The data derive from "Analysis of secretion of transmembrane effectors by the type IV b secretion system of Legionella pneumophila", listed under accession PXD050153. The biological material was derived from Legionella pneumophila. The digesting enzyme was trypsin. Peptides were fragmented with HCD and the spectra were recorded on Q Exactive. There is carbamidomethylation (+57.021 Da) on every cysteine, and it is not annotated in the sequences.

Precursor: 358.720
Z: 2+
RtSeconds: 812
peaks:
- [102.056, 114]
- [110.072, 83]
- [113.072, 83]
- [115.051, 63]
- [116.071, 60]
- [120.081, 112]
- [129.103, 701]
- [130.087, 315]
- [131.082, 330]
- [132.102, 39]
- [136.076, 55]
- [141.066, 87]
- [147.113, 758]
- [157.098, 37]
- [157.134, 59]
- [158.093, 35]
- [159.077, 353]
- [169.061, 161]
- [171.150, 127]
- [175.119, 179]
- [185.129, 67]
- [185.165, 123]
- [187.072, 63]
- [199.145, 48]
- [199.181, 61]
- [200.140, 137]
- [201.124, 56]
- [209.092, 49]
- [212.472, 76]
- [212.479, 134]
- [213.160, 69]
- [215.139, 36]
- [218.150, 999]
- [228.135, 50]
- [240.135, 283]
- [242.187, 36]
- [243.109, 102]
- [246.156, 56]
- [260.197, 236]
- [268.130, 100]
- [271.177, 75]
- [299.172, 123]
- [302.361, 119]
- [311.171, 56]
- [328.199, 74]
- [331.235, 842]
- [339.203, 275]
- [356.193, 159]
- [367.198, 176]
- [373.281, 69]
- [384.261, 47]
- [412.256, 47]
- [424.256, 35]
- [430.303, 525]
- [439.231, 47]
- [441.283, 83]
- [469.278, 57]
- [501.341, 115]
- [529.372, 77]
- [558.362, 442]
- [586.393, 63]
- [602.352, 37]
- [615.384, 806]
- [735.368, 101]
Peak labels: 147.113 y1 +K, 260.197 y2 +L, 373.281 y3 +L, 501.341 y5 +GA, 558.362 y6 +G, 615.384 y7 +G, 159.077 b2 +TG, 129.103 y1-18, 130.087 y1-17, 242.187 y2-18, 141.066 b2-18, 439.231 b6-18, 131.082 a2, 243.109 int GGGA, 299.172 int GGAL
Candidate peptides:
#1 TGGGALLK, probability 0.98
Formula: C31H57N9O10 | Matched intensity: 41% | Bond coverage: 6 of 7 | Protein match: Cell shape-determining protein MreB (mreB_1, A0A0C9N220) | Taxon: Legionella pneumophila | Neutral mass: 715.425 Da